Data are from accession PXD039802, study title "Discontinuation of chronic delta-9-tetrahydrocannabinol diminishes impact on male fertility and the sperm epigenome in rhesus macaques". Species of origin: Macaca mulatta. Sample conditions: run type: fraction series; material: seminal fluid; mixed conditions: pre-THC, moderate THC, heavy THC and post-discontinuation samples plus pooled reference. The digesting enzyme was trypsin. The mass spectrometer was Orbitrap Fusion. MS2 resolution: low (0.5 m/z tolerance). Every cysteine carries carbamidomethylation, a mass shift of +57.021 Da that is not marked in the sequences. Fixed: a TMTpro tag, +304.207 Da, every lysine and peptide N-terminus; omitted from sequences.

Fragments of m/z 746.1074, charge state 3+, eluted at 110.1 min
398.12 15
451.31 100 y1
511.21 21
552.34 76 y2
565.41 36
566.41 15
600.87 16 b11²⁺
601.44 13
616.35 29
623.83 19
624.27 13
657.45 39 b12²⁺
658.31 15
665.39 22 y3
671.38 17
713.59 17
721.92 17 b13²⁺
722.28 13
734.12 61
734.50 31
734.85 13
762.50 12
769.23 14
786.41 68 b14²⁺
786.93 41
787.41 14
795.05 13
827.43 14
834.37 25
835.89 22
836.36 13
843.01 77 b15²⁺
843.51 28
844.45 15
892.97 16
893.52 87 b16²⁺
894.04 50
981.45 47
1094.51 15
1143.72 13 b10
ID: VAGALAEAGVGLEEITK
Reliability: probable
Modified residues: only the fixed ones
Theoretical neutral mass: 2235.2971 Da
Error: +1.4 ppm
Share of listed intensity explained: 43%
Cleavages seen: 7 of 16